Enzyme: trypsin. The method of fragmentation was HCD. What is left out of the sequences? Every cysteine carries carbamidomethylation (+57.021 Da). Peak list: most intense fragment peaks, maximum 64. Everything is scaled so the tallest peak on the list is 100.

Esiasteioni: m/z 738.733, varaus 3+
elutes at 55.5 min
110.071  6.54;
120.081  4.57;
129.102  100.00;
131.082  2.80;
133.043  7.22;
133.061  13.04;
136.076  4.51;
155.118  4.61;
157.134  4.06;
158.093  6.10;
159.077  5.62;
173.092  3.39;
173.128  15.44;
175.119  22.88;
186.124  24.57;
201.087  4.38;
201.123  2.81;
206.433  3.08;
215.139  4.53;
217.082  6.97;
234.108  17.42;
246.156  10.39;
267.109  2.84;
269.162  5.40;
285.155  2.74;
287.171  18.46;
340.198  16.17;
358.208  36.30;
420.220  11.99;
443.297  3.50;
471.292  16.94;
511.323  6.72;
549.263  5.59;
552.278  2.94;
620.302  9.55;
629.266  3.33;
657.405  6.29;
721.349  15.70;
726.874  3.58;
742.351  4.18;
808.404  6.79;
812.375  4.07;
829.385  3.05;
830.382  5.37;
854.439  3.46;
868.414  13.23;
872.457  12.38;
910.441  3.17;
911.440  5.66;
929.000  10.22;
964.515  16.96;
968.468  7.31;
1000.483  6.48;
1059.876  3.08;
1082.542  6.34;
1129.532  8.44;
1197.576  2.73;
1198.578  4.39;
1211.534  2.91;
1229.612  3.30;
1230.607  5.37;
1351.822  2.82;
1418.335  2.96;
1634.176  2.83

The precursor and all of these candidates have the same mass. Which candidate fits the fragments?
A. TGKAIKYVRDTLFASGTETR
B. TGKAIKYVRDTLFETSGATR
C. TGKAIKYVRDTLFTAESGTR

TGKAIKYVRDTLFTAESGTR (C).

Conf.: confident
Interpreted peaks:
175.119 y1
420.220 y4
549.263 y5
620.302 y6
721.349 y7
868.414 y8
1082.542 y10
1197.576 y11
726.874 y13^2
808.404 y14^2
872.457 y15^2
929.000 y16^2
964.515 y17^2
159.077 b2
287.171 b3
358.208 b4
471.292 b5
158.093 y1-NH3
269.162 b3-H2O
340.198 b4-H2O
131.082 a2
443.297 a5
173.092 int TA
186.124 int GK
201.087 int AE
215.139 int TL
217.082 int DT
120.081 imm F
136.076 imm Y